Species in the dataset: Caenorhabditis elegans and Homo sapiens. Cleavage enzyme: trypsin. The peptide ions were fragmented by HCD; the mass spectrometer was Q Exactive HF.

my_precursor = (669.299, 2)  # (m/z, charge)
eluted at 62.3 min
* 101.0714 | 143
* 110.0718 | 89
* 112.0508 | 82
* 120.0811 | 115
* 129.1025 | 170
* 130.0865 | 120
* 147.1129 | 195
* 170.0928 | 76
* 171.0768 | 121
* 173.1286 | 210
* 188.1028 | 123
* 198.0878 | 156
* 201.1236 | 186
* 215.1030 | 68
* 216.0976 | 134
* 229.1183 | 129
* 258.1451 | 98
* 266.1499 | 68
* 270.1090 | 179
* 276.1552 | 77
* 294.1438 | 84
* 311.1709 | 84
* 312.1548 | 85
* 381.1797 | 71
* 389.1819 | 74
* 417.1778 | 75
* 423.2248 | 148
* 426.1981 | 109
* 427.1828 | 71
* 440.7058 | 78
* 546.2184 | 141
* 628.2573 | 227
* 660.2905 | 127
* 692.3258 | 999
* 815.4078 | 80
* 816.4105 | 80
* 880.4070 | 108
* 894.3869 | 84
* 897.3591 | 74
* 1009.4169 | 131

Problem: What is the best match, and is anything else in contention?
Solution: QSLDSDPGDFEK
Posterior probability: 0.99

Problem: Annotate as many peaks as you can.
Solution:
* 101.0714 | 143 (a1+)
* 110.0718 | 89 (?)
* 112.0508 | 82 (?)
* 120.0811 | 115 (immonium F)
* 129.1025 | 170 (y1-H2O+)
* 130.0865 | 120 (y1-NH3+)
* 147.1129 | 195 (y1+)
* 170.0928 | 76 (?)
* 171.0768 | 121 (?)
* 173.1286 | 210 (SL-CO internal)
* 188.1028 | 123 (a2+)
* 198.0878 | 156 (b2-H2O+)
* 201.1236 | 186 (SL internal)
* 215.1030 | 68 (?)
* 216.0976 | 134 (b2+)
* 229.1183 | 129 (LD internal)
* 258.1451 | 98 (y2-H2O+)
* 266.1499 | 68 (?)
* 270.1090 | 179 (DPG internal)
* 276.1552 | 77 (y2+)
* 294.1438 | 84 (?)
* 311.1709 | 84 (b3-H2O+)
* 312.1548 | 85 (b3-NH3+)
* 381.1797 | 71 (?)
* 389.1819 | 74 (?)
* 417.1778 | 75 (PGDF internal)
* 423.2248 | 148 (y3+)
* 426.1981 | 109 (b4-H2O+)
* 427.1828 | 71 (b4-NH3+)
* 440.7058 | 78 (?)
* 546.2184 | 141 (PGDFE internal)
* 628.2573 | 227 (b6-H2O+)
* 660.2905 | 127 (parent-H2O++)
* 692.3258 | 999 (y6+)
* 815.4078 | 80 (?)
* 816.4105 | 80 (?)
* 880.4070 | 108 (?)
* 894.3869 | 84 (y8+)
* 897.3591 | 74 (b9-H2O+)
* 1009.4169 | 131 (y9+)

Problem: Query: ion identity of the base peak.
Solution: m/z 692.3258 is y6+: the last 6 residues (PGDFEK), charge 1+.